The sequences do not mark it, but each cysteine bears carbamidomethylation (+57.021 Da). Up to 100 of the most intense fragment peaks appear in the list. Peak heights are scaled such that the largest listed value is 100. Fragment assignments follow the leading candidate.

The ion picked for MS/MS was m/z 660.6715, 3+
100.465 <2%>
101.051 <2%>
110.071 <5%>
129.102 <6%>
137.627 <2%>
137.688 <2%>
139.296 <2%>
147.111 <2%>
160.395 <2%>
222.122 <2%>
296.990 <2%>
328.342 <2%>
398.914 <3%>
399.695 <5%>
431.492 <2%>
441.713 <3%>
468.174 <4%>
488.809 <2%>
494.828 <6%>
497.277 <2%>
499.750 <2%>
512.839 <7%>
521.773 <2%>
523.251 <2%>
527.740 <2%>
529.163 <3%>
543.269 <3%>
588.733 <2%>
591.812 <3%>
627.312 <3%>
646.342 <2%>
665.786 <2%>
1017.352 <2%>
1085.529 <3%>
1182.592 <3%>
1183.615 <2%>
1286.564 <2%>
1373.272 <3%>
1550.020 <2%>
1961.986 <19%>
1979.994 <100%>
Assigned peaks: 110.071 is imm(H), 399.695 is y7++, 499.750 is y9++, 543.269 is y10++, 591.812 is b12++, 627.312 is y12++, 1085.529 is y10, 1979.994 is p
Suggested sequence: RQEGGKAPASSLHTQEAGR
Match confidence: 0.60

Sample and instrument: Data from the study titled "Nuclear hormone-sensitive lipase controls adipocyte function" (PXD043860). The sample was obtained from Homo sapiens. S-trap trypsin digestion overnight; nanoLC-MS/MS on UltiMate 3000 with C18 column, 60 min gradient; Q Exactive Plus data-dependent acquisition, top 10 HCD, Orbitrap MS1 70000 and MS2 17500 resolution. Proteolysis: trypsin. The software merged each recognised isotope cluster into one peak at charge 1.